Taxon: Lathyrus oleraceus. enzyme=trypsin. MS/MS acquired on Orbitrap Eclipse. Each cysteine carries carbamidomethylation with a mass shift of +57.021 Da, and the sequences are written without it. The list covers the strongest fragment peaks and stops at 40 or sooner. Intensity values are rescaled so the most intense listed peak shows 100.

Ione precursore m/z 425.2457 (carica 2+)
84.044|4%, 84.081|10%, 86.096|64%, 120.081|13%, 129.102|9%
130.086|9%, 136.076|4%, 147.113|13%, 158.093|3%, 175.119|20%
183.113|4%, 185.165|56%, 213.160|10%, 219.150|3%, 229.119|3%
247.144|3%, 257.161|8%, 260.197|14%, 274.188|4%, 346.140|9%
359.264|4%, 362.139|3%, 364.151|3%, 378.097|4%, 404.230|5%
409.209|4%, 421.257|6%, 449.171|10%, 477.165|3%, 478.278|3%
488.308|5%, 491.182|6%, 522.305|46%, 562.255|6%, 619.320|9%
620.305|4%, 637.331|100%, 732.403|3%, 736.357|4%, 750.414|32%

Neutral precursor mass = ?
(m/z − 1.00728) × 2 = 848.477 Da.

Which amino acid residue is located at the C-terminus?
Arginine, written R.

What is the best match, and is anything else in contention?
  VLDTFVR, high

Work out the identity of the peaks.
86.10 = imm L/I; 120.08 = imm F; 158.09 = y1-NH3; 175.12 = y1; 185.17 = a2; 213.16 = b2; 219.15 = internal-FV-CO; 229.12 = internal-LD; 247.14 = internal-FV; 257.16 = y2-NH3; 274.19 = y2; 346.14 = internal-DTF-H2O; 364.15 = internal-DTF; 404.23 = y3-NH3; 421.26 = y3; 522.31 = y4; 619.32 = y5-H2O; 620.31 = y5-NH3; 637.33 = y5; 732.40 = y6-H2O; 750.41 = y6

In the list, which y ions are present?
y1, y2, y3, y4, y5 and y6.